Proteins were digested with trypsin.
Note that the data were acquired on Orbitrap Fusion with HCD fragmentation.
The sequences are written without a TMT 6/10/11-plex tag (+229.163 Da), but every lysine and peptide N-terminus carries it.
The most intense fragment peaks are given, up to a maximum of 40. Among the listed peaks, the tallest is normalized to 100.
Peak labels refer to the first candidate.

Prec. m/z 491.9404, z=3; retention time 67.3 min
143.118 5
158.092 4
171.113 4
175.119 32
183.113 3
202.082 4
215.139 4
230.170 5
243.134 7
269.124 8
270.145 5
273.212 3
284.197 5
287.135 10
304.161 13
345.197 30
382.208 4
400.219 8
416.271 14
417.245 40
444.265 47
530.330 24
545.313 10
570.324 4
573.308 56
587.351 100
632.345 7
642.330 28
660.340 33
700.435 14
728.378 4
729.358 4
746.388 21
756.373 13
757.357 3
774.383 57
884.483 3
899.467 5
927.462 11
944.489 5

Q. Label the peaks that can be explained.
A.
* 175.119 = y1
* 304.161 = y2
* 417.245 = y3
* 530.330 = y4
* 587.351 = y5
* 700.435 = y6
* 345.197 = b1
* 444.265 = b2
* 573.308 = b3
* 660.340 = b4
* 774.383 = b5
* 944.489 = b7
* 158.092 = y1-NH3
* 287.135 = y2-NH3
* 400.219 = y3-NH3
* 570.324 = y5-NH3
* 884.483 = y8-NH3
* 642.330 = b4-H2O
* 756.373 = b5-H2O
* 757.357 = b5-NH3
* 927.462 = b7-NH3
* 416.271 = a2
* 545.313 = a3
* 632.345 = a4
* 746.388 = a5
* 143.118 = int. LG-CO
* 171.113 = int. LG
* 202.082 = int. SN
* 215.139 = int. LE-CO
* 243.134 = int. LE
* 284.197 = int. LGL
* 230.170 = whole tag

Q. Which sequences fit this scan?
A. {"DVESNLGLLER": "near certain, 99%"}

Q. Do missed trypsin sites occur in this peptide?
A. Zero missed sites.

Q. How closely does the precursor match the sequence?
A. The theoretical value, m/z 491.9419, yields a relative error of -3.0 ppm.